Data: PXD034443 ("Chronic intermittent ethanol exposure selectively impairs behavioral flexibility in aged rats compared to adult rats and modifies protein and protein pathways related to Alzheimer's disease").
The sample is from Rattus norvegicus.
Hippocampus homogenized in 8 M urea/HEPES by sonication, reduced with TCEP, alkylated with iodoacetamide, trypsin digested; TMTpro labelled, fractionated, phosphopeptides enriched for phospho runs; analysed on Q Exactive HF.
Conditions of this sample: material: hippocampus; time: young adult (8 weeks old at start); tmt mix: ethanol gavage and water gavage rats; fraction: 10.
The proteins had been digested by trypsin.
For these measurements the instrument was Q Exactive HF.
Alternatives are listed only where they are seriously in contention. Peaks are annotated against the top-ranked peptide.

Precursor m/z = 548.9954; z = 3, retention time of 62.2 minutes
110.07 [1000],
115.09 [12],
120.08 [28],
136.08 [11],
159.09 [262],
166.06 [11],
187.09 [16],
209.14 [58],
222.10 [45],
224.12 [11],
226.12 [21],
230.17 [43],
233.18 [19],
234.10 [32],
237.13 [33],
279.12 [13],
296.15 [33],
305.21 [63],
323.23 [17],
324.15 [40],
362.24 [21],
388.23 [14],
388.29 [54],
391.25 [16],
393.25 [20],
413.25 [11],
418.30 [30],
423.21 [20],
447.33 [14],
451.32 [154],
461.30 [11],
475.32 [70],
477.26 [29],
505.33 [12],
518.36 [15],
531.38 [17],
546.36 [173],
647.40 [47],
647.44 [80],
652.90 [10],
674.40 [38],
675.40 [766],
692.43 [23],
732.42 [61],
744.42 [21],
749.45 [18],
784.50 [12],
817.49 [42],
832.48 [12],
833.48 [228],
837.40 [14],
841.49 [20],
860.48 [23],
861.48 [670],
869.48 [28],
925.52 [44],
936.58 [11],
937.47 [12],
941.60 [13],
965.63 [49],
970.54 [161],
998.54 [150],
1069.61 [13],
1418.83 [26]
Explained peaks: immonium H at 110.07, immonium W at 159.09, HV-CO internal at 209.14, HV internal at 237.13, WH-CO internal at 296.15, intact tag at 305.21, WH internal at 324.15, b1 at 362.24, WHV internal at 423.21, a2 at 447.33, y1 at 451.32, b2 at 475.32, a3 at 518.36, b3 at 546.36, a4 at 647.40, y3 at 647.44, b4 at 675.40, y4 at 784.50, a5 at 833.48, b5 at 861.48, a6 at 970.54, b6 at 998.54
Candidate sequences:
#1 [+304.2071]-GLAEWHVPK[+304.2071] (0.99)
Molecular formula: C65[13C]14H123N15[15N]4O18 | Calculated mass: 1643.9645 Da | Share of listed intensity explained: 81% | Cleavages seen: 7 of 8 | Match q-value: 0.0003 | Protein match: Kynurenine/alpha-aminoadipate aminotransferase, mitochondrial (Aadat, Q64602) | Observed mass: 1643.964 Da